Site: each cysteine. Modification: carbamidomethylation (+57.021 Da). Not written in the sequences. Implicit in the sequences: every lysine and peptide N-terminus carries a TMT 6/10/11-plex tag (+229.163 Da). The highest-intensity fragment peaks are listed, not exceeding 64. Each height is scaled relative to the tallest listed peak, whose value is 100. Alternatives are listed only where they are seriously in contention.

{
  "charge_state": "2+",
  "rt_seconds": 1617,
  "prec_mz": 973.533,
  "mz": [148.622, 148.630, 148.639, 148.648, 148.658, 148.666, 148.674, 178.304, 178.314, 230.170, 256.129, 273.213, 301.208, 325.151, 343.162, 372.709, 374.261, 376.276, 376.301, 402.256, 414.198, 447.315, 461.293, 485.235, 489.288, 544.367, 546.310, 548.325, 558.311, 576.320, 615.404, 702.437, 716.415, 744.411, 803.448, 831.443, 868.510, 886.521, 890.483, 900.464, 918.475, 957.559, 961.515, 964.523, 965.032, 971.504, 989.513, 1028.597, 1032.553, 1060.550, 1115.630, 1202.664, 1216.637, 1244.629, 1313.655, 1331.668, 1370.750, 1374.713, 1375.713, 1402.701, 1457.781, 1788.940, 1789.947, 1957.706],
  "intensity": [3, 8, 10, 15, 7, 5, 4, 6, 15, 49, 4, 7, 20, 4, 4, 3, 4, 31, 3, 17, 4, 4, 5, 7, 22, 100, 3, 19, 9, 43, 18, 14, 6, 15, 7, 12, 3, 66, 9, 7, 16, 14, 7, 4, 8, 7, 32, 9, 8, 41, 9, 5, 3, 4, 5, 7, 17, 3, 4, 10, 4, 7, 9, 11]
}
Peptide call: ATSSPASSAAPSSAPAK, 0.99
Elemental formula: C77[13C]8H142N20[15N]2O29
Calculated monoisotopic mass: 1945.0522 Da
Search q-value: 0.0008
Order not fixed by the main ion series: P5-A6, P11-S12
Fragment matches:
376.276: y1
447.315: y2
544.367: y3
615.404: y4
702.437: y5
886.521: y7
957.559: y8
1028.597: y9
1115.630: y10
1202.664: y11
1370.750: y13
1457.781: y14
301.208: b1
402.256: b2
489.288: b3
576.320: b4
744.411: b6
831.443: b7
918.475: b8
989.513: b9
1060.550: b10
1244.629: b12
1331.668: b13
1402.701: b14
868.510: y7-18
900.464: b8-18
971.504: b9-18
1313.655: b13-18
273.213: a1
374.261: a2
461.293: a3
548.325: a4
716.415: a6
803.448: a7
890.483: a8
961.515: a9
1032.553: a10
1216.637: a12
1374.713: a14
964.523: parent-18^2
256.129: int. SPA
343.162: int. SSPA
414.198: int. PASSA
485.235: int. PASSAA
230.170: whole tag
965.032: parent-18^2 iso1
1375.713: a14 iso1

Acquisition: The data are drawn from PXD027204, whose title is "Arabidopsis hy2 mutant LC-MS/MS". Species of origin: Arabidopsis thaliana. The enzyme used for digestion was trypsin. Data were collected with HCD fragmentation on Orbitrap Fusion Lumos.